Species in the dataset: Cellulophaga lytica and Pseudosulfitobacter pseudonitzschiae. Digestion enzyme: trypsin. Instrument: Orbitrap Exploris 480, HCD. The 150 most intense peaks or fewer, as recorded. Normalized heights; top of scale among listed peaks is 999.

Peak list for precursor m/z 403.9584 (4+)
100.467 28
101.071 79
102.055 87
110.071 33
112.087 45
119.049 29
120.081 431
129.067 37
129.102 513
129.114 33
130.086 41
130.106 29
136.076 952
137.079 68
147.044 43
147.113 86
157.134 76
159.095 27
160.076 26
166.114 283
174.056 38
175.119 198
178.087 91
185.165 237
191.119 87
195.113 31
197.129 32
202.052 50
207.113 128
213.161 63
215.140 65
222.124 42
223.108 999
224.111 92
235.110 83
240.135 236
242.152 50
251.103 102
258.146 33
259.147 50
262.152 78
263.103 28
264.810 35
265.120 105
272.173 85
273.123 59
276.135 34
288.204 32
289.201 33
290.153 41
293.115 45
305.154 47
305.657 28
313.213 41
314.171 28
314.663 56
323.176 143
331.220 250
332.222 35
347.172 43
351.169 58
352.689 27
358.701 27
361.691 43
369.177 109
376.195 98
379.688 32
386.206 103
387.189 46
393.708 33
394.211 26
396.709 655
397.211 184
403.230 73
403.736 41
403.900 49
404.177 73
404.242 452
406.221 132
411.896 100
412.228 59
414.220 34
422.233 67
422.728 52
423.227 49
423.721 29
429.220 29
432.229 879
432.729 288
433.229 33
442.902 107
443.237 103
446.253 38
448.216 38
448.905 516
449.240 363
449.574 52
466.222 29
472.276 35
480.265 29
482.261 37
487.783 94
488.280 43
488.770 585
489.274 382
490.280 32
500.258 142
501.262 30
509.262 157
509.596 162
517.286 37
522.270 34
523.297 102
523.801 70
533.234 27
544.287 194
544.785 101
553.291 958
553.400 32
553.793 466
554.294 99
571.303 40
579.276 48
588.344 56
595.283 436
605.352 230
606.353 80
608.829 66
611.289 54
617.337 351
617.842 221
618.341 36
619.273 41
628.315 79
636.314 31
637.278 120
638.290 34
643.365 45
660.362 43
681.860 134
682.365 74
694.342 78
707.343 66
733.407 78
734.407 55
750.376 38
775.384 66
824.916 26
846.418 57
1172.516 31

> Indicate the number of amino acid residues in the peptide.
Peptide length = 13 residues.

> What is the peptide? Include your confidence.
SYEKELAFQADRR
Estimated confidence: 99%

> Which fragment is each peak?
223.108 = a2, 553.291 = y9++, 136.076 = imm. Y, 432.229 = y7++, 396.709 = y6++, 488.770 = y8++, 553.793 = y9++ iso1, 120.081 = imm. F, 489.274 = y8++ iso1, 617.337 = y10++, 432.729 = y7++ iso1, 166.114 = y2++, 331.220 = y2, 240.135 = int. EK-H2O, 617.842 = y10++ iso1, 175.119 = y1, 544.287 = y9-H2O++, 397.211 = y6++ iso1, 509.596 = y12+++ iso1, 509.262 = y12+++, 323.176 = y5++, 500.258 = y4-NH3, 681.860 = y11++, 637.278 = b5, 369.177 = int. EKE-H2O, 265.120 = int. YE-CO, 251.103 = b2, 544.785 = y9-H2O++ iso1, 411.896 = y10+++, 554.294 = y9++ iso2, 224.111 = a2 iso1, 102.055 = imm. E, 628.315 = y5-NH3, 101.071 = imm. Q, 682.365 = y11++ iso1, 137.079 = imm. Y iso1, 775.384 = y6-NH3, 608.829 = y10-NH3++, 412.228 = y10+++ iso1, 846.418 = y7-NH3, 314.663 = y5-NH3++, 259.147 = y4++, 387.189 = int. EKE, 293.115 = int. YE, 112.087 = imm. R-NH3, 347.172 = int. AFQ, 619.273 = b5-H2O, 517.286 = y4, 618.341 = y10++ iso2, 264.810 = y6+++, 332.222 = y2 iso1, 276.135 = int. FQ, 433.229 = y7++ iso2, 258.146 = int. EK, 129.114 = imm. R, 501.262 = y4-NH3 iso1, 429.220 = y3-NH3, 314.171 = y5-H2O++

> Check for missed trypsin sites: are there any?
Yes, 2; the enzyme did not cut after K4 and R12.

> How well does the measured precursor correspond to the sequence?
Theory gives m/z 403.9574; the error is then +2.5 ppm.

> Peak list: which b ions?
b2 and b5.

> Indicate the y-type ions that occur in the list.
y1, y2, y4, y5, y6, y7, y8, y9, y10, y11 and y12.